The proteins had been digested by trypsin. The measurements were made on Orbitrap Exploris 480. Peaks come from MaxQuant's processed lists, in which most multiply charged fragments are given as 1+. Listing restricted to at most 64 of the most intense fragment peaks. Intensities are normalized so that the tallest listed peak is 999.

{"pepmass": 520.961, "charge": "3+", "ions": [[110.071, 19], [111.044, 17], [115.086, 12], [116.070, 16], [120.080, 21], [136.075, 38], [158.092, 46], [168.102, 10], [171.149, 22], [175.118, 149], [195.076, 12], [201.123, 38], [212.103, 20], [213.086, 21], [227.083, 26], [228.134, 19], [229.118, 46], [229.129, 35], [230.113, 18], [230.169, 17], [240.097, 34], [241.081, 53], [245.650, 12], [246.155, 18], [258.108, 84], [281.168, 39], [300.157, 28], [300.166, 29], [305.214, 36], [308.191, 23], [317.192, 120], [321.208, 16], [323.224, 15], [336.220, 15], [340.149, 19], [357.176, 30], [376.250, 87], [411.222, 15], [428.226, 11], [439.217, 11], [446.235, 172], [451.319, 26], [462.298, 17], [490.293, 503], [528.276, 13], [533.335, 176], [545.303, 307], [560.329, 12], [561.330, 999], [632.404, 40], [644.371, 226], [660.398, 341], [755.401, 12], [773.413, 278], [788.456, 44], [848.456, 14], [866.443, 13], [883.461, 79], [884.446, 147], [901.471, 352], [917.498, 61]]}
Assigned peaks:
561.330 → b3
490.293 → b2
901.471 → y8
660.398 → b4
545.303 → y5
773.413 → y7
644.371 → y6
533.335 → a3
446.235 → y4
175.118 → y1
884.446 → y8-NH3
317.192 → y3
376.250 → b1
258.108 → internal QE
883.461 → y8-H2O
917.498 → b6
229.118 → internal EV
158.092 → y1-NH3
788.456 → b5
632.404 → a4
201.123 → internal EV-CO
305.214 → intact tag
229.129 → y2-NH3
240.097 → internal QE-H2O
357.176 → internal VQE
300.166 → y3-NH3
300.157 → internal VEA
228.134 → internal VQ
246.155 → y2
230.113 → internal QE-CO
462.298 → a2
528.276 → y5-NH3
755.401 → y7-H2O
428.226 → y4-H2O
Top candidate: (tmtpro)-ANAVQEVVEAAR (very strong, 99%)
Modifications: a TMTpro tag on the N-terminus
Formula: C60[13C]7H114N18[15N]2O22
Backbone bonds with an ion: 11 of 11
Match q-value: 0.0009